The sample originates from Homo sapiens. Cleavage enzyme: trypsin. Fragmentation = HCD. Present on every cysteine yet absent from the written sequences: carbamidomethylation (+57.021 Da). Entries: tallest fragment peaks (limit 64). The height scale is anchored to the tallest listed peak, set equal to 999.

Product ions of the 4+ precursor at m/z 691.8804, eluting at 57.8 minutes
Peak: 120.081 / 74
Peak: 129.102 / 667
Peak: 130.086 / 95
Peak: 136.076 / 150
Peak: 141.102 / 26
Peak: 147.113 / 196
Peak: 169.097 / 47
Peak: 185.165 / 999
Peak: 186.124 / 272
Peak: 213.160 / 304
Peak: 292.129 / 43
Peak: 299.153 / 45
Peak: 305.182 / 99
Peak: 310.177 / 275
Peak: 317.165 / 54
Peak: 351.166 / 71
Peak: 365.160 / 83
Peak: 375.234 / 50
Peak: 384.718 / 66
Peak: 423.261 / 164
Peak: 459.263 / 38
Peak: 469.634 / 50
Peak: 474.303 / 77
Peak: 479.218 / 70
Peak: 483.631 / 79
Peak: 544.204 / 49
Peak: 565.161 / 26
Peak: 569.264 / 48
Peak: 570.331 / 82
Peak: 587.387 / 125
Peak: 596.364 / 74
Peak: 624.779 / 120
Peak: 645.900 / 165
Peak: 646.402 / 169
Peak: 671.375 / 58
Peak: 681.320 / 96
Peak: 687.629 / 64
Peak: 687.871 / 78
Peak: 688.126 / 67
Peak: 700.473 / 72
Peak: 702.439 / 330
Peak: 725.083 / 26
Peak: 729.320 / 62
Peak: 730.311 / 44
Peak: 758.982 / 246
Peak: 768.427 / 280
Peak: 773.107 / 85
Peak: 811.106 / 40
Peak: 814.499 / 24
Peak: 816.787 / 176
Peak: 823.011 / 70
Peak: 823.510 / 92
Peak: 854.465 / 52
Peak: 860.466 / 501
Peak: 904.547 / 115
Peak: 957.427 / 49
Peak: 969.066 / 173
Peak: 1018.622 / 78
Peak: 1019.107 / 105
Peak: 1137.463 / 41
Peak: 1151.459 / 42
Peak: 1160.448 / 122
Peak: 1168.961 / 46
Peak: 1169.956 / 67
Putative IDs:
1. GKMMSGHVEYQILVVTRLAAFKSAK | near certain
Calculated monoisotopic mass: 2763.4928 Da; Mass error: -0.1 ppm; Share of listed intensity explained: 71%; Backbone bonds with an ion: 14 of 24; Source protein: HCLS1-binding protein 3 (HS1BP3, Q53T59); Observed mass: 2763.492 Da; Residues the ladder does not order: G1-K2, S5-G6, V15-K22, S23-A24
Fragment ions: 147.113 (y1), 305.182 (y3), 596.364 (y11(2+)), 645.900 (y12(2+)), 702.439 (y13(2+)), 758.982 (y14(2+)), 823.011 (y15(2+)), 904.547 (y16(2+)), 969.066 (y17(2+)), 725.083 (y19(3+)), 773.107 (y21(3+)), 816.787 (y22(3+)), 860.466 (y23(3+)), 186.124 (b2), 317.165 (b3), 729.320 (b7), 365.160 (b7(2+)), 957.427 (b9), 479.218 (b9(2+)), 624.779 (b11(2+)), 681.320 (b12(2+)), 129.102 (y1-H2O), 130.086 (y1-NH3), 814.499 (y15-NH3(2+)), 169.097 (b2-NH3), 299.153 (b3-H2O), 687.629 (precursor-NH3(4+)), 185.165 (int(LV-CO)), 213.160 (int(LV)), 292.129 (int(YQ)), 120.081 (imm. F), 136.076 (imm. Y), 646.402 (y12(2+) isotope), 823.510 (y15(2+) isotope)